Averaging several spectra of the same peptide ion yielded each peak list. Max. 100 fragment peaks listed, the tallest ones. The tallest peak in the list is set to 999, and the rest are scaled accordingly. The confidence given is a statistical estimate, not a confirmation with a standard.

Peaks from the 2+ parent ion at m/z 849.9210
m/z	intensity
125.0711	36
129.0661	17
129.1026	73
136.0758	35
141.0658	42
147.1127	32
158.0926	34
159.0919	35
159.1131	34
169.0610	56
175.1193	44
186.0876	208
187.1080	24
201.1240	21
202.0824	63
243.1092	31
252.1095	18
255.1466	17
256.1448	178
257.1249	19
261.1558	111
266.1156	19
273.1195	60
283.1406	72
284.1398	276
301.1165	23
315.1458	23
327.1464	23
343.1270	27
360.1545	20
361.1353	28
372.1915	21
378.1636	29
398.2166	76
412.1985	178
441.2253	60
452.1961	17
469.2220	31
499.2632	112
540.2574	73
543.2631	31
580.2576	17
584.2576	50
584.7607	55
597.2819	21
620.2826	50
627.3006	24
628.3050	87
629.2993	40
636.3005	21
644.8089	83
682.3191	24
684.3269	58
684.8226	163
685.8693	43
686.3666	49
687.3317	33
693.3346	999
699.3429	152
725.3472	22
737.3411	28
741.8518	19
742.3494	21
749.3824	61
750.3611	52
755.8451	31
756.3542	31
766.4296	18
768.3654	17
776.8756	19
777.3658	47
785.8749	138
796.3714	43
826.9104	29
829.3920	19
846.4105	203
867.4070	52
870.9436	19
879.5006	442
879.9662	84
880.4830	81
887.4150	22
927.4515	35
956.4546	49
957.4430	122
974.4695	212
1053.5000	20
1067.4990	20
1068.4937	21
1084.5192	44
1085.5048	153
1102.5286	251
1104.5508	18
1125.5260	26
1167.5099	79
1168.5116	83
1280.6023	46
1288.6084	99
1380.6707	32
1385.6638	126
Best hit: KANPWQQFAETHNK, 0.99
Calculated monoisotopic mass: 1697.8274 Da; Protein match: Small ribosomal subunit protein bS1 (rpsA, P0AG67); Position in protein: 350-363; Taxon: Escherichia coli
Assignments:
| m/z | ion |
|---|---|
| 693.3346 | y11++ |
| 284.1398 | int. PW |
| 1102.5286 | y9 |
| 974.4695 | y8 |
| 186.0876 | int. AN |
| 846.4105 | y7 |
| 412.1985 | int. PWQ |
| 256.1448 | int. PW-CO |
| 684.8226 | y11-NH3++ |
| 1085.5048 | y9-NH3 |
| 699.3429 | y6 |
| 785.8749 | y13++ |
| 1385.6638 | y11 |
| 957.4430 | y8-NH3 |
| 499.2632 | y4 |
| 261.1558 | y2 |
| 1288.6084 | y10 |
| 628.3050 | y5 |
| 644.8089 | y10++ |
| 398.2166 | y3 |
| 540.2574 | int. PWQQ |
| 129.1026 | y1-H2O |
| 283.1406 | int. ANP |
| 684.3269 | y11-H2O++ |
| 750.3611 | y12++ |
| 956.4546 | y8-H2O |
| 777.3658 | y13-NH3++ |
| 1084.5192 | y9-H2O |
| 629.2993 | y5 iso1 |
| 159.0919 | Imm-W |
| 158.0926 | int. AN-CO |
| 687.3317 | int. PWQQF |
| 147.1127 | y1 |
| 469.2220 | int. ANPW |
| 682.3191 | y6-NH3 |
| 315.1458 | int. WQ |
| 636.3005 | y10-NH3++ |
| 257.1249 | int. QQ |
| 776.8756 | b13++ |
| 829.3920 | y7-NH3 |
| 252.1095 | int. HN |

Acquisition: Organism of origin: Escherichia coli. Ions fragmented via HCD.